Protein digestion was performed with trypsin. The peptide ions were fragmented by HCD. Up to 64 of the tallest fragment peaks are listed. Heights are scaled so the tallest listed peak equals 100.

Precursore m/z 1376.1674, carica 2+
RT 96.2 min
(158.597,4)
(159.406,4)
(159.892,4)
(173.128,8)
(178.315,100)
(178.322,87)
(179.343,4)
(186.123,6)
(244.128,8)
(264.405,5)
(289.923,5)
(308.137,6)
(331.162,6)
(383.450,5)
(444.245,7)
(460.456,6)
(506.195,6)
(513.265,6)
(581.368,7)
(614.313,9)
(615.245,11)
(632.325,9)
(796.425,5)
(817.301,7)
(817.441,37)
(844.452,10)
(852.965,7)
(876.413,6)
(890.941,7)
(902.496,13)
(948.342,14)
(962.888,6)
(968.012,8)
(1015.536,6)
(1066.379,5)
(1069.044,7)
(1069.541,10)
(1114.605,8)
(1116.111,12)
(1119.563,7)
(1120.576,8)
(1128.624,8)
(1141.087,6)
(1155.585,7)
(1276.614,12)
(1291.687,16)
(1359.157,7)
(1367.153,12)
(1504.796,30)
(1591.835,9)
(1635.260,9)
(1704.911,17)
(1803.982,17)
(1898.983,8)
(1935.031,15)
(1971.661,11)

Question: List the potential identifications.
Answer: TVDKSTGKPTLYNVSLVMSDTAGTCY
Probability correct: 99%
Could also be: none close

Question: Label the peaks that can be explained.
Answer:
| m/z | ion |
|---|---|
| 615.245 | y6 |
| 817.301 | y8 |
| 948.342 | y9 |
| 444.245 | b4 |
| 632.325 | b6 |
| 817.441 | b8 |
| 1015.536 | b10 |
| 1128.624 | b11 |
| 1291.687 | b12 |
| 1504.796 | b14 |
| 1591.835 | b15 |
| 796.425 | b15 2+ |
| 1704.911 | b16 |
| 852.965 | b16 2+ |
| 1803.982 | b17 |
| 902.496 | b17 2+ |
| 1935.031 | b18 |
| 968.012 | b18 2+ |
| 1069.044 | b20 2+ |
| 1119.563 | b21 2+ |
| 513.265 | b5-H2O |
| 614.313 | b6-H2O |
| 844.452 | b16-NH3 2+ |
| 1276.614 | b25-H2O 2+ |
| 173.128 | a2 |
| 1367.153 | p-H2O 2+ |
| 186.123 | int GK |
| 244.128 | int DK |
| 331.162 | int DKS |
| 1069.541 | b20 2+ isotope |

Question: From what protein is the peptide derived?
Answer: Immunoglobulin mu heavy chain (P0DOX6), residues 551 to 576.

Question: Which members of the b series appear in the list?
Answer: b4, b6, b8, b10, b11, b12, b14, b15, b16, b17, b18, b20 and b21.

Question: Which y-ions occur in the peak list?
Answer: y6, y8 and y9.